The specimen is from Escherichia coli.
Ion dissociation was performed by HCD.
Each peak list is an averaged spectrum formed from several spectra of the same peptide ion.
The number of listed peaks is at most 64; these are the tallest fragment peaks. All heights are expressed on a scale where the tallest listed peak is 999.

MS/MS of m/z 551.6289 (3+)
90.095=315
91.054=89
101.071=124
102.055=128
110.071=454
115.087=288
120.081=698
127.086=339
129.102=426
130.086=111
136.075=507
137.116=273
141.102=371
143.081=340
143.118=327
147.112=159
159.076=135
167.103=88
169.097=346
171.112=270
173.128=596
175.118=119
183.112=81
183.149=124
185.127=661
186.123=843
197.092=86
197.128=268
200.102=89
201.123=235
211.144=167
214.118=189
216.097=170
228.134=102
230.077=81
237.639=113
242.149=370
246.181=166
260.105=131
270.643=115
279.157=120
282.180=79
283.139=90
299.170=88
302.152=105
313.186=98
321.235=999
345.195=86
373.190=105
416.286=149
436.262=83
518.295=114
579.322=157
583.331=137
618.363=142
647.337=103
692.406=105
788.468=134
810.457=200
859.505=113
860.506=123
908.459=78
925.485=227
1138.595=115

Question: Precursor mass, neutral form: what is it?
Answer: 1651.865 Da, where the mass equals 3 times (m/z − 1.00728).

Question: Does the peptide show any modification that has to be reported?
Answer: Yes, the peptide is modified: a heavy SILAC label on K14 and a heavy SILAC label on R15.

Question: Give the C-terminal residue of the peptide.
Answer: Arginine [R].

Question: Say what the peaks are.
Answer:
185.127	y1
321.235	y2
436.262	y3
583.331	y4
810.457	y6
925.485	y7
1138.595	y10
214.118	b2
908.459	y7-17
197.092	b2-17
283.139	b3-18
186.123	a2
216.097	int(TGG)
120.081	F immonium

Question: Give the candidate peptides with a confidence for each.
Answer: NVSLTGGVDNLFDK(+8.01)R(+10.01)
Certainty: confident, 99%
Could also be: -